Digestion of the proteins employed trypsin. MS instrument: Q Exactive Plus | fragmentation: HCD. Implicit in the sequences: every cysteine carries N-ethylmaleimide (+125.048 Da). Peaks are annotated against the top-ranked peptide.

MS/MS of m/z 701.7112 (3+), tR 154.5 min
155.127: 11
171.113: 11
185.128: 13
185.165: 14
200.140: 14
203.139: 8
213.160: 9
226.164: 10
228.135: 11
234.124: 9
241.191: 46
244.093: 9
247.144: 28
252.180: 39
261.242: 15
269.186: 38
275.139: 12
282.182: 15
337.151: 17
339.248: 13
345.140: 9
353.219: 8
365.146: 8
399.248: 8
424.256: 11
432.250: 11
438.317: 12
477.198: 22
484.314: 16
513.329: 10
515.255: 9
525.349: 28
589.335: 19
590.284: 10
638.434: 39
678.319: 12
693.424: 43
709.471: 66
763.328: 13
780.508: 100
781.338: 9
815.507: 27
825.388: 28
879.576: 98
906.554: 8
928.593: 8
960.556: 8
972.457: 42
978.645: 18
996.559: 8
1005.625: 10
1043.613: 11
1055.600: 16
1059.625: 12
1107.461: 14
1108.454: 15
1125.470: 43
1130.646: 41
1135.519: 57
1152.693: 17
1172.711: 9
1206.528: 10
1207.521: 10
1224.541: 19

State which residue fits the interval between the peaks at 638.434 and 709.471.
The step is 71.037; alanine (A) has residue mass 71.037 and matches it.

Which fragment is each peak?
155.127 y1 +K(+8)
226.164 y2 +A
339.248 y3 +L
438.317 y4 +V
525.349 y5 +S
638.434 y6 +L
709.471 y7 +A
780.508 y8 +A
879.576 y9 +V
978.645 y10 +V
365.146 b4
781.338 b8
1125.470 b11 +TNE
1224.541 b12 +V
763.328 b8-H2O
1107.461 b11-H2O
1108.454 b11-NH3
1206.528 b12-H2O
1207.521 b12-NH3
337.151 a4
171.113 internal-VA
185.128 internal-AL
185.165 internal-VL-CO
213.160 internal-VL
244.093 internal-NE
345.140 internal-TNE

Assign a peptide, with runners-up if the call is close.
GSGYSETVTNEVVAALSVLAK(+8) - 0.99

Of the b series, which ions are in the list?
b4, b8, b11 and b12.